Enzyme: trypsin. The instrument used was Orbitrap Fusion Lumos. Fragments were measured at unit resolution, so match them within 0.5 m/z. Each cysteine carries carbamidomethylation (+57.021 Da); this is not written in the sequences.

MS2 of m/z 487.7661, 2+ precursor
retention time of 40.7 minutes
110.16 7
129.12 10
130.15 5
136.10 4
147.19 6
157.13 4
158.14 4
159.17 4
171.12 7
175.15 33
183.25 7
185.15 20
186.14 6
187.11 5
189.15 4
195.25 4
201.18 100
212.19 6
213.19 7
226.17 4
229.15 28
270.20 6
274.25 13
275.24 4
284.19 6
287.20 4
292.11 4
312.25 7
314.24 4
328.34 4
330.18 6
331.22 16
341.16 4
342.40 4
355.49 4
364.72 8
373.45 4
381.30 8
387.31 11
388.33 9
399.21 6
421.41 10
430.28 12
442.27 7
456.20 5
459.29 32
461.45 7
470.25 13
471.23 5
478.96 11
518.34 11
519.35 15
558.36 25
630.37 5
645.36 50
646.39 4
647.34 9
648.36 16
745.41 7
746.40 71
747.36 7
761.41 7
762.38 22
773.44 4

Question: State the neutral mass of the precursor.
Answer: M = (m/z − 1.00728) × 2 = 973.518 Da.

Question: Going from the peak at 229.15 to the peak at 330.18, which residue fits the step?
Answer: The peaks are 101.03 apart, matching threonine (T) with residue mass 101.05.

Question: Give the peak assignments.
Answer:
mz,ion
157.13,y(1)-H2O
158.14,y(1)-NH3
175.15,y(1)
201.18,a(2)
229.15,b(2)
274.25,y(2)
312.25,b(3)-H2O
330.18,b(3)
331.22,y(3)
364.72,y(7)-H2O(2+)
399.21,b(4)-H2O
421.41,y(8)-H2O(2+)
430.28,y(8)(2+)
442.27,y(4)-NH3
459.29,y(4)
478.96,precursor-H2O(2+)
558.36,y(5)
645.36,y(6)
646.39,y(6) 13C
746.40,y(7)
747.36,y(7) 13C

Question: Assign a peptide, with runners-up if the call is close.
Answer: DLTSVQGVR
Posterior probability: 0.99
Could also be: none close

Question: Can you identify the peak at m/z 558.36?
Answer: m/z: 558.36 | Ion: y(5) | Description: the last 5 residues (VQGVR), charge 1+

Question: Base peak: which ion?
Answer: m/z 201.18 corresponds to a(2), i.e. the first 2 residues (DL), charge 1+, minus CO.

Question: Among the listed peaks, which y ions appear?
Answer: y1, y2, y3, y4, y5, y6, y7 and y8.

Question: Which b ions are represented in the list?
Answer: b2 and b3.